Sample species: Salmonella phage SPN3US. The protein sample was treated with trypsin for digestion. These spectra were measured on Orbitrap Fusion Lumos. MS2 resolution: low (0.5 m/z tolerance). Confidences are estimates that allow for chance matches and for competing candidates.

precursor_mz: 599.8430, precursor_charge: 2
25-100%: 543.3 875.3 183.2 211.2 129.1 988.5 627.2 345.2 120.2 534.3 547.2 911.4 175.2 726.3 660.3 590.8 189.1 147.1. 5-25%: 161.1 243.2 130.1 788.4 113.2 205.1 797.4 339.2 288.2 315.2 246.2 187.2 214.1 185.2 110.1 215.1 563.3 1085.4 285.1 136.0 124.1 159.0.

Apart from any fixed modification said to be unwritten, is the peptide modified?
No, there is none to report.

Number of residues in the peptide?
The peptide has 11 residues.

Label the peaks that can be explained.
ion	m/z
y1+	175.2
a2+	183.2
b2+	211.2
y2+	288.2
y3+	345.2
y10++	543.3
y5+	547.2
parent-H2O++	590.8
y6+	660.3
y7+	788.4
y8+	875.3
b9+	911.4
y9+	988.5
y10+	1085.4

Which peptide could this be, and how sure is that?
IPLSQLSDGLR
Certainty: confident, 99%

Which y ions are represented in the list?
y1, y2, y3, y5, y6, y7, y8, y9 and y10.